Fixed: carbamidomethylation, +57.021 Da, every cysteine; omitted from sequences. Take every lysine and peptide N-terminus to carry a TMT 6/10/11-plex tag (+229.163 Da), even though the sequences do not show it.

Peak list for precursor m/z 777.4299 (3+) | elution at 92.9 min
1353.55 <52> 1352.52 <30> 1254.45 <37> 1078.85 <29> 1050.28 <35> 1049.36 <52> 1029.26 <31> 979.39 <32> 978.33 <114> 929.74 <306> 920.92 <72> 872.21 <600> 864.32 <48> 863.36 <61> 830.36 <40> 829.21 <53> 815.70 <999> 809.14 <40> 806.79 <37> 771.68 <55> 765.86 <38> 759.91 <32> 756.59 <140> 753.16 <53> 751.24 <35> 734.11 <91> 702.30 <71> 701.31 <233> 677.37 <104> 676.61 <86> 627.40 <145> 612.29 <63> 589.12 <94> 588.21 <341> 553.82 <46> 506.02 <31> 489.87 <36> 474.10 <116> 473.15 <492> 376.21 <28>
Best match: ITGQSLGYGFVNYIDPK
Probability: 99%
Molecular formula: C103[13C]8H170N22[15N]2O30
Precursor error: -1.9 ppm
Intensity explained: 82%
Observed mass: 2329.268 Da
Peaks accounted for: 376.21 is y1, 473.15 is y2, 588.21 is y3, 701.31 is y4, 978.33 is y6, 751.24 is y11^2, 829.21 is b6, 1049.36 is b8, 553.82 is b9^2, 627.40 is b10^2, 1352.52 is b11, 677.37 is b11^2, 734.11 is b12^2, 815.70 is b13^2, 872.21 is b14^2, 929.74 is b15^2, 612.29 is b4-NH3, 474.10 is y2 M+1, 589.12 is y3 M+1, 702.30 is y4 M+1, 979.39 is y6 M+1, 1050.28 is b8 M+1

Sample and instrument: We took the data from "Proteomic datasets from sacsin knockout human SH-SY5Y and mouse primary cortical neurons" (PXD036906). The origin of the sample is Mus musculus. Protein cleavage by trypsin. Fragmentation method: CID. Fragment m/z values are accurate only to about 0.5.